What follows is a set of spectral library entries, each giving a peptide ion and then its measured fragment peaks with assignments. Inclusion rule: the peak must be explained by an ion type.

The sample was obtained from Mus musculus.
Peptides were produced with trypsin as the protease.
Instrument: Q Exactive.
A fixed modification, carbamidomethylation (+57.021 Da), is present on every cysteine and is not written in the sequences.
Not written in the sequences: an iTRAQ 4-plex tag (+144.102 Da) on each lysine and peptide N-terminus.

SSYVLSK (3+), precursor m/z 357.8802
136.076	12	immonium Y
145.109	100	cleaved tag
204.146	3	a1
232.141	8	b1
291.179	3	a2
291.215	18	y1
301.163	5	b2-H2O
319.173	14	b2
360.236	3	y2-H2O
378.247	40	y2
454.242	27	a3
464.227	7	b3-H2O
473.321	2	y3-H2O
482.237	19	b3
491.331	9	y3
553.311	3	a4
581.306	3	b4
Reliability: 99%

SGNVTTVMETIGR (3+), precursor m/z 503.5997
102.055	10	immonium E
104.053	17	immonium M
145.108	14	cleaved tag
158.092	11	y1-NH3
173.128	21	int(VT-CO)
175.119	24	y1
201.123	10	int(VT)
215.113	12	y2-NH3
232.140	22	b1
261.090	12	int(ME)
344.127	8	int(MET-H2O)
345.224	15	y3
362.138	10	int(MET)
375.210	8	a3
403.206	99	b3
446.271	54	y4
557.303	20	y5-H2O
575.315	77	y5
585.311	33	b5-H2O
603.321	12	b5
686.359	52	b6-H2O
704.368	18	b6
706.356	100	y6
785.430	11	b7-H2O
805.424	28	y7
906.472	25	y8
Reliability: 99%

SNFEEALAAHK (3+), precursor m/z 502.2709
102.055	5	immonium E
110.071	51	immonium H
120.081	6	immonium F
145.108	29	cleaved tag
214.641	18	y2^2
250.160	5	y3^2
285.677	4	y4^2
291.215	100	y1
346.185	5	b2
428.274	23	y2
465.258	7	a3
493.252	12	b3
499.312	14	y3
570.350	14	y4
622.295	20	b4
751.339	32	b5
822.376	29	b6
935.455	3	b7
Reliability: 99%

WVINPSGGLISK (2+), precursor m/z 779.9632
145.108	57	cleaved tag
212.103	4	int(NP)
228.134	7	int(IN)
291.215	50	y1
299.134	12	int(NPS)
303.194	14	a1
315.166	5	int(SGGL)
331.188	100	b1
360.236	4	y2-H2O
378.246	84	y2
402.263	9	a2
412.218	21	int(INPS)
430.257	74	b2
491.331	35	y3
515.346	8	a3
525.303	8	int(PSGGLI)
543.341	28	b3
604.416	11	y4
629.387	5	a4
657.384	26	b4
661.438	11	y5
718.459	22	y6
805.490	16	y7
884.532	6	y8-H2O
902.543	86	y8
999.561	5	y9-NH3
1016.586	20	y9
1129.670	13	y10
1228.738	6	y11
Reliability: 99%